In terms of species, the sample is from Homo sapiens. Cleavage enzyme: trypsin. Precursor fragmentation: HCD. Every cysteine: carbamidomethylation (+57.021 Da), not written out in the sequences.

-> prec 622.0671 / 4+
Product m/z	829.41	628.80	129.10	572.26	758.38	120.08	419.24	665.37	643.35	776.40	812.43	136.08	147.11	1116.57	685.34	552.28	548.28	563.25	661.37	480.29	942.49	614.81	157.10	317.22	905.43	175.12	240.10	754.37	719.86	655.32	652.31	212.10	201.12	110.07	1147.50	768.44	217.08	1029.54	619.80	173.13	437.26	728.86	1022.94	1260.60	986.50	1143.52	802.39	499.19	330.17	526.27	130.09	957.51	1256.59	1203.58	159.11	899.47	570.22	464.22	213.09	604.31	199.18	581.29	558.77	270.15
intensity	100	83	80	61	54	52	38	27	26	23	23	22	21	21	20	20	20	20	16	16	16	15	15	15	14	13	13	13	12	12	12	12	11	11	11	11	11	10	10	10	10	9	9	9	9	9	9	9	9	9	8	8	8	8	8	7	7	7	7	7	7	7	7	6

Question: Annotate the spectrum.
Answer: 110.07: H immonium | 129.10: y1-H2O | 130.09: y1-NH3 | 136.08: Y immonium | 147.11: y1 | 159.11: y3++ | 173.13: int(IS-CO) | 201.12: int(IS) | 217.08: int(SE) | 317.22: y3 | 330.17: int(SEL) | 464.22: b8++ | 480.29: y4 | 499.19: int(DYYG) | 563.25: b10-H2O++ | 572.26: b10++ | 619.80: b11-H2O++ | 628.80: b11++ | 643.35: y5 | 685.34: b12++ | 719.86: b13-H2O++ | 728.86: b13++ | 758.38: y6 | 829.41: y7 | 942.49: y8 | 1029.54: y9 | 1116.57: y10 | 1143.52: b10 | 1256.59: b11

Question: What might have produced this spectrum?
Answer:
1. KSHEVQAM[Oxidation]SELISSIADYYGIK, probability 0.99